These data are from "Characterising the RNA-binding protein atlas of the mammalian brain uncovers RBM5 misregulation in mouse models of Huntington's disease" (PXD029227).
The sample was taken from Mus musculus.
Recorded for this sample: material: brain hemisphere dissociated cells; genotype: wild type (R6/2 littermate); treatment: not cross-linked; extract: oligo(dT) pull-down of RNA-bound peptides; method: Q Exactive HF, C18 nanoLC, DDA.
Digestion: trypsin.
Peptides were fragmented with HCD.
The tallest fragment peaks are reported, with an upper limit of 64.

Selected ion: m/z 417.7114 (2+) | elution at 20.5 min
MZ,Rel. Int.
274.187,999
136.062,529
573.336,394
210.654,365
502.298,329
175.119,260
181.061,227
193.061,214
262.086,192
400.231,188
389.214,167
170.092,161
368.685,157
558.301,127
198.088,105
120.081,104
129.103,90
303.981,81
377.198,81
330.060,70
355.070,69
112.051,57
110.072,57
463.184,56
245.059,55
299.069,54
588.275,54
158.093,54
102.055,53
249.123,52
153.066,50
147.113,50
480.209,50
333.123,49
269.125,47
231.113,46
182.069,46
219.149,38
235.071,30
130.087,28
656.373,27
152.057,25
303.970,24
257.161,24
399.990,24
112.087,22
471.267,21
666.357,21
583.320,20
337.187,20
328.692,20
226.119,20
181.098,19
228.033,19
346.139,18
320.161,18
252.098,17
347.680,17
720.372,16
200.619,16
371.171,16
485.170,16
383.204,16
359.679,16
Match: NM[+15.9949]ALDVR
Estimated probability: 99%
Modifications: oxidation on M2 | Chemical formula: C33H59N11O12S | Calculated mass: 833.4065 Da | Precursor error: +2.0 ppm | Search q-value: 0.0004 | Residues the ladder does not order: none
Interpreted peaks: Imm-R-NH3 at 112.09 | y1-NH3 at 158.09 | y1 at 175.12 | b2-CH4SO at 198.09 | b2-NH3 at 245.06 | y2-NH3 at 257.16 | b2 at 262.09 | b3-CH4SO at 269.13 | y2 at 274.19 | b3 at 333.12 | y3 at 389.21 | y4 at 502.30 | y5 at 573.34 | y6-CH4SO at 656.37 | y6 at 720.37